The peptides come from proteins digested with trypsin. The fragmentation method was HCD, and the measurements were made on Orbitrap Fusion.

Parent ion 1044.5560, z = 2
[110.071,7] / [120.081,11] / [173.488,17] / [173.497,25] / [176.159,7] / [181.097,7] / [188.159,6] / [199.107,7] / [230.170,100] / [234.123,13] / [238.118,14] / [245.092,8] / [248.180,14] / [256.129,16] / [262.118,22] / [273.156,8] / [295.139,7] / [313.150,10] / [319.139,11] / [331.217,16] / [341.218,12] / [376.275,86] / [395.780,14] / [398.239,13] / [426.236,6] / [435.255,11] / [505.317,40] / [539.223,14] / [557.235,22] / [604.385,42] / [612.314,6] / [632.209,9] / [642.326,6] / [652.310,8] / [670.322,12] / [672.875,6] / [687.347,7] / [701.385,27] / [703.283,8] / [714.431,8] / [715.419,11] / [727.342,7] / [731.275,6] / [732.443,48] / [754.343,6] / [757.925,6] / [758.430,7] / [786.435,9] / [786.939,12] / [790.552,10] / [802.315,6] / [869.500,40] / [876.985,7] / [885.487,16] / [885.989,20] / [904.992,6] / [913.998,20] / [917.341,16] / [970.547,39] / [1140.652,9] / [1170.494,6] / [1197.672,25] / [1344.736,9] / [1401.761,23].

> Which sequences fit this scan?
NFGPTGIGFGGLTHQVEK[+229.1629]
Certainty: very strong, 99%

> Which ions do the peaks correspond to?
230.170 -> tag ion, 376.275 -> y_1, 732.443 -> y_4, 604.385 -> y_3, 505.317 -> y_2, 869.500 -> y_5, 970.547 -> y_6, 701.385 -> y_11++, 1197.672 -> y_9, 1401.761 -> y_11, 262.118 -> b_2, 557.235 -> b_6-NH3, 885.989 -> y_15++ 13C, 913.998 -> y_16++, 885.487 -> y_15++, 256.129 -> int. GPT, 238.118 -> int. GPT-H2O, 234.123 -> a_2, 670.322 -> b_7-NH3, 786.939 -> y_13++ 13C, 715.419 -> y_4-NH3, 319.139 -> b_3, 120.081 -> immonium F, 313.150 -> int. GPTG, 786.435 -> y_13++, 1344.736 -> y_10, 1140.652 -> y_8, 245.092 -> b_2-NH3, 714.431 -> y_4-H2O, 181.097 -> int. PT-H2O, 110.071 -> immonium H, 687.347 -> b_7, 758.430 -> y_12++ 13C, 199.107 -> int. PT, 727.342 -> b_8-NH3, 904.992 -> y_16-H2O++, 757.925 -> y_12++, 672.875 -> y_10++, 426.236 -> int. PTGIG

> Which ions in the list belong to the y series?
y1, y2, y3, y4, y5, y6, y8, y9, y10, y11, y12, y13, y15 and y16.

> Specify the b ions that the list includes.
b2, b3 and b7.

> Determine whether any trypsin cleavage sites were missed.
None.